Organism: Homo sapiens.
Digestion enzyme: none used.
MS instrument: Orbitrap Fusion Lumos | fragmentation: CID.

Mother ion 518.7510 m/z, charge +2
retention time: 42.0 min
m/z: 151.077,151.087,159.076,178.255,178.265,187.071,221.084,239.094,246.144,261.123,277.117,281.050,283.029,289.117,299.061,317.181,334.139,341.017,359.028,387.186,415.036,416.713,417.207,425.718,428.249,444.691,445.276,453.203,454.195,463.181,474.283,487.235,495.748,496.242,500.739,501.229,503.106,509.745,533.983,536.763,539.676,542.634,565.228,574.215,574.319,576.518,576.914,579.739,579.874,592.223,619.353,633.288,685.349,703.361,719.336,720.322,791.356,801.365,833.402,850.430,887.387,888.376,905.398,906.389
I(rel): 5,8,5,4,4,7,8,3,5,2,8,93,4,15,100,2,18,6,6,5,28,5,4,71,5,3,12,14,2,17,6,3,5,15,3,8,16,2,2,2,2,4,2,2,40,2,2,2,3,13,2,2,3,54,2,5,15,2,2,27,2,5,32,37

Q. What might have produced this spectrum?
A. DAFEEKANI (confident)

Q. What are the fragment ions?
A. 246.144 (y2); 317.181 (y3); 445.276 (y4); 574.319 (y5); 703.361 (y6); 850.430 (y7); 425.718 (y7(2+)); 187.071 (b2); 334.139 (b3); 463.181 (b4); 592.223 (b5); 720.322 (b6); 791.356 (b7); 905.398 (b8); 453.203 (b8(2+)); 428.249 (y4-NH3); 685.349 (y6-H2O); 833.402 (y7-NH3); 416.713 (y7-H2O(2+)); 417.207 (y7-NH3(2+)); 574.215 (b5-H2O); 887.387 (b8-H2O); 888.376 (b8-NH3); 444.691 (b8-NH3(2+)); 159.076 (a2); 509.745 (p-H2O(2+)); 277.117 (FE internal); 387.186 (EEK internal)

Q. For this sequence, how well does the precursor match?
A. Computed m/z 518.7509, giving +0.2 ppm error.